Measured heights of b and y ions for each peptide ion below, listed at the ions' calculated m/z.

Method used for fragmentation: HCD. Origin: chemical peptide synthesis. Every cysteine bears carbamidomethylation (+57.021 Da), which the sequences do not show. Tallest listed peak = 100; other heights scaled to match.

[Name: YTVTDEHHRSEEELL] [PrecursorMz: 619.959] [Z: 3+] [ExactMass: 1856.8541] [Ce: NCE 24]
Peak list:
pk 1012.506 2 "y8" | pk 875.447 2 "y7" | pk 863.887 68 "b14(2+)" | pk 847.903 45 "y14(2+)" | pk 846.363 1 "b7" | pk 807.345 100 "b13(2+)" | pk 797.379 96 "y13(2+)" | pk 747.845 31 "y12(2+)" | pk 742.824 6 "b12(2+)" | pk 697.321 4 "y11(2+)" |
pk 678.302 2 "b11(2+)" | pk 639.807 5 "y10(2+)" | pk 580.261 1 "b5" | pk 570.265 4 "b9(2+)" | pk 265.118 26 "b2" | pk 245.186 9 "y2" | pk 132.102 37 "y1"

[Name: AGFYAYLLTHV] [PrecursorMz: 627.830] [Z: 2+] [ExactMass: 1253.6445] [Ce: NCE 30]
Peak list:
pk 979.525 61 "y8" | pk 816.461 100 "y7" | pk 745.424 78 "y6" | pk 582.361 39 "y5" | pk 510.235 10 "b5" | pk 469.277 41 "y4" | pk 439.198 20 "b4" | pk 356.193 49 "y3" | pk 276.134 73 "b3" | pk 255.145 62 "y2"

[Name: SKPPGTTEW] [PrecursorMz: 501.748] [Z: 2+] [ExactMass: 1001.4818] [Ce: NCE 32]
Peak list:
pk 798.399 25 "b8" | pk 787.362 100 "y7" | pk 690.309 14 "y6" | pk 669.357 8 "b7" | pk 568.309 2 "b6" | pk 435.187 1 "y3" | pk 334.140 1 "y2" | pk 313.187 2 "b3" | pk 216.134 35 "b2" | pk 205.097 37 "y1"

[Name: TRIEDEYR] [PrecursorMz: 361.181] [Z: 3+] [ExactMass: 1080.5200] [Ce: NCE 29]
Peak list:
pk 744.352 2 "b6" | pk 711.294 5 "y5" | pk 615.310 26 "b5" | pk 582.252 35 "y4" | pk 500.283 19 "b4" | pk 490.743 8 "y7(2+)" | pk 467.225 35 "y3" | pk 371.240 37 "b3" | pk 338.182 100 "y2" | pk 258.156 78 "b2" |
pk 250.645 3 "b4(2+)" | pk 175.119 40 "y1" | pk 169.595 1 "y2(2+)" | pk 129.582 2 "b2(2+)"

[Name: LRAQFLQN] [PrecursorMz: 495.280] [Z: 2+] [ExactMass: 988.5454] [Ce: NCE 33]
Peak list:
pk 857.499 42 "b7" | pk 729.441 76 "b6" | pk 616.357 100 "b5" | pk 469.288 33 "b4" | pk 374.203 1 "y3" | pk 341.230 4 "b3" | pk 308.682 3 "b5(2+)" | pk 270.192 5 "b2" | pk 261.119 13 "y2" | pk 235.148 4 "b4(2+)" |
pk 133.061 48 "y1"

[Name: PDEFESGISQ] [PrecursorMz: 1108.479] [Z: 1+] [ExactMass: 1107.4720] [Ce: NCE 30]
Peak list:
pk 962.410 9 "b9" | pk 875.378 21 "b8" | pk 762.294 54 "b7" | pk 705.273 23 "b6" | pk 620.289 6 "y6" | pk 618.241 54 "b5" | pk 491.246 9 "y5" | pk 489.198 57 "b4" | pk 342.130 100 "b3" | pk 234.108 35 "y2" |
pk 213.087 28 "b2" | pk 147.076 11 "y1"

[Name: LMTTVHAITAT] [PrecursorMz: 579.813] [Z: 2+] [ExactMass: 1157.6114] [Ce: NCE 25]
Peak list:
pk 1045.535 12 "y10" | pk 1039.560 25 "b10" | pk 968.523 41 "b9" | pk 914.494 100 "y9" | pk 867.476 60 "b8" | pk 813.446 14 "y8" | pk 754.392 30 "b7" | pk 712.399 7 "y7" | pk 683.354 9 "b6" | pk 613.330 13 "y6" |
pk 546.296 3 "b5" | pk 523.271 2 "y10(2+)" | pk 520.284 14 "b10(2+)" | pk 484.765 19 "b9(2+)" | pk 476.271 16 "y5" | pk 457.751 3 "y9(2+)" | pk 434.241 6 "b8(2+)" | pk 405.234 4 "y4" | pk 377.699 5 "b7(2+)" | pk 346.180 12 "b3" |
pk 292.150 27 "y3" | pk 245.132 66 "b2" | pk 191.103 45 "y2" | pk 120.066 79 "y1"

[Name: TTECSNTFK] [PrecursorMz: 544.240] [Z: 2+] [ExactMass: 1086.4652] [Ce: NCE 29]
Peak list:
pk 986.425 15 "y8" | pk 885.377 100 "y7" | pk 756.334 82 "y6" | pk 596.304 35 "y5" | pk 509.272 9 "y4" | pk 493.716 11 "y8(2+)" | pk 443.192 3 "y7(2+)" | pk 395.229 10 "y3" | pk 378.671 1 "y6(2+)" | pk 332.145 4 "b3" |
pk 294.181 10 "y2" | pk 203.103 48 "b2" | pk 147.113 15 "y1"

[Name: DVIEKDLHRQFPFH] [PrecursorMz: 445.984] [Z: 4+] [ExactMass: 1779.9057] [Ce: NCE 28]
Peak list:
pk 727.370 22 "y11(2+)" | pk 700.351 4 "b6" | pk 662.849 29 "y10(2+)" | pk 598.802 11 "y9(2+)" | pk 585.324 3 "b5" | pk 555.967 3 "y13(3+)" | pk 541.288 8 "y8(2+)" | pk 522.944 100 "y12(3+)" | pk 485.249 16 "y11(3+)" | pk 484.746 8 "y7(2+)" |
pk 442.235 8 "y10(3+)" | pk 416.217 4 "y6(2+)" | pk 400.198 7 "y3" | pk 361.195 17 "y8(3+)" | pk 328.187 1 "b3" | pk 323.500 3 "y7(3+)" | pk 303.145 2 "y2" | pk 215.103 13 "b2" | pk 156.077 25 "y1"

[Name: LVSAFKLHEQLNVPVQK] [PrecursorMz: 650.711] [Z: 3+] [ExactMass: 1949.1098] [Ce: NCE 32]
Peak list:
pk 1304.732 5 "y11" | pk 1191.648 13 "y10" | pk 1054.589 11 "y9" | pk 925.547 6 "y8" | pk 919.020 13 "y16(2+)" | pk 896.535 3 "b8" | pk 869.486 100 "y15(2+)" | pk 838.480 1 "b15(2+)" | pk 825.970 11 "y14(2+)" | pk 797.488 9 "y7" |
pk 790.451 17 "y13(2+)" | pk 788.946 2 "b14(2+)" | pk 740.420 8 "b13(2+)" | pk 716.917 9 "y12(2+)" | pk 690.885 5 "b12(2+)" | pk 684.404 16 "y6" | pk 652.870 3 "y11(2+)" | pk 633.864 3 "b11(2+)" | pk 596.328 4 "y10(2+)" | pk 577.322 5 "b10(2+)" |
pk 570.361 8 "y5" | pk 471.293 65 "y4" | pk 374.240 3 "y3" | pk 300.192 5 "b3" | pk 275.171 15 "y2" | pk 213.160 32 "b2" | pk 147.113 9 "y1"

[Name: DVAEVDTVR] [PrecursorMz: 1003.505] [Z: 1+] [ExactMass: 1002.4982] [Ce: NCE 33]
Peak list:
pk 888.479 74 "y8" | pk 829.394 2 "b8" | pk 789.410 5 "y7" | pk 730.325 8 "b7" | pk 718.373 4 "y6" | pk 629.278 4 "b6" | pk 589.330 37 "y5" | pk 514.251 11 "b5" | pk 490.262 10 "y4" | pk 415.182 49 "b4" |
pk 375.235 100 "y3" | pk 286.140 21 "b3" | pk 274.187 12 "y2" | pk 215.103 17 "b2" | pk 175.119 44 "y1"